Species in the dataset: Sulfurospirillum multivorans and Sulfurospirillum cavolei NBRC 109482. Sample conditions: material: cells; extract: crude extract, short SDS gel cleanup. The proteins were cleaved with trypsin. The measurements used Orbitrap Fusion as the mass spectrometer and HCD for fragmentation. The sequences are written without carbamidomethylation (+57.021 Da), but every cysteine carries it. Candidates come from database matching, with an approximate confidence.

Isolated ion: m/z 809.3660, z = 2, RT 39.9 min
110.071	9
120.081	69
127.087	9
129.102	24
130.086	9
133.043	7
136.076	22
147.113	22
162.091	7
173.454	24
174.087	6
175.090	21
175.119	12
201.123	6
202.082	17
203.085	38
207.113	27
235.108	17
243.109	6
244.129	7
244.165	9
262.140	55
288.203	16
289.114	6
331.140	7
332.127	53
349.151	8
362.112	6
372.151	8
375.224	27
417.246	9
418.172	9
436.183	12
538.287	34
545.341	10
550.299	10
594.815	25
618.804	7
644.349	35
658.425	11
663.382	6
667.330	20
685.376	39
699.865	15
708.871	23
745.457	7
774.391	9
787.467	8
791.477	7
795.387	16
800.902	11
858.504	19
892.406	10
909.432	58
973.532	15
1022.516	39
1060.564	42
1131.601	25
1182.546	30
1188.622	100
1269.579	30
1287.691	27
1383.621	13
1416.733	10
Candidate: FSNSCLNQEYIDK (99%)
Modified residues: only the fixed ones | Molecular formula: C69H104N18O25S | Monoisotopic mass: 1616.7141 Da | Intensity explained: 52% | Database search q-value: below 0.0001 | Source protein: Dihydroorotase (SMUL_1401, A0AA86AMT9) | Taxon: Sulfurospirillum multivorans | Precursor neutral mass: 1616.717 Da
Assigned peaks: 120.08: imm(F); 129.10: y1-H2O; 130.09: y1-NH3; 133.04: imm(C(cam)); 136.08: imm(Y); 147.11: y1; 174.09: int(SN-CO); 202.08: int(SN); 207.11: a2; 235.11: b2; 243.11: int(NQ); 244.13: y2-H2O; 262.14: y2; 289.11: int(SNS); 331.14: b3-H2O; 332.13: b3-NH3; 349.15: b3; 362.11: int(NSC); 372.15: int(NQE); 375.22: y3; 418.17: b4-H2O; 436.18: b4; 538.29: y4; 667.33: y5; 795.39: y6; 892.41: y7-NH3; 909.43: y7; 1022.52: y8; 1182.55: y9; 1269.58: y10; 1383.62: y11
Likely interfering peptide: AMEVGASDAELKEIR (2+), giving 175.12: y1; 203.09: b2; 288.20: y2; 417.25: y3; 545.34: y4; 658.43: y5; 787.47: y6; 858.50: y7; 973.53: y8; 1060.56: y9; 1131.60: y10; 1188.62: y11; 1287.69: y12; 1416.73: y13